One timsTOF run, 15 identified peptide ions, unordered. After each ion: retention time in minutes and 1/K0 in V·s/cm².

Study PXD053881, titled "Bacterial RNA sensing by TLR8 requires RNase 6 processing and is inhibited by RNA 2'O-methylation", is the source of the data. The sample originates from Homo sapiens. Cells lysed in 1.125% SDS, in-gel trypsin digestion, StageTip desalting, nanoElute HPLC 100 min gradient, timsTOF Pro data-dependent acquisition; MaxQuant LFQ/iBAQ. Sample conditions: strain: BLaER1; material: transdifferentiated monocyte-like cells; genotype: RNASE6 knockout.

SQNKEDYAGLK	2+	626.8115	8.3	0.939
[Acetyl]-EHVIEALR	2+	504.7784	35.8	0.865
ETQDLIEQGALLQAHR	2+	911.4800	54.3	1.164
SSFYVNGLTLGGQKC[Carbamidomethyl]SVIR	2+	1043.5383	63.8	1.229
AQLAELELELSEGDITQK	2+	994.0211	78.8	1.148
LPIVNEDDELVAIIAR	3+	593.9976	86.3	0.848
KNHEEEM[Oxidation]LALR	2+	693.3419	9.8	0.968
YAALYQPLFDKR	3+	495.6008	56.1	0.788
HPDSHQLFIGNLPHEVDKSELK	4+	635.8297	48.5	0.902
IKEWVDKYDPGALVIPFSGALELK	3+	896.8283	85.8	0.979
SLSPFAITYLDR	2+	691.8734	77.6	0.981
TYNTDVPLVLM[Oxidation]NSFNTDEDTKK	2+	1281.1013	68.8	1.448
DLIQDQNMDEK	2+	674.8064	30.1	0.949
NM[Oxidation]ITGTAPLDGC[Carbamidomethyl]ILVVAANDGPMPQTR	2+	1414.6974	81.1	1.399
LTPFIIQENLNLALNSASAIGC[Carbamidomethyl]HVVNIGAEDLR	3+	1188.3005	95.1	1.136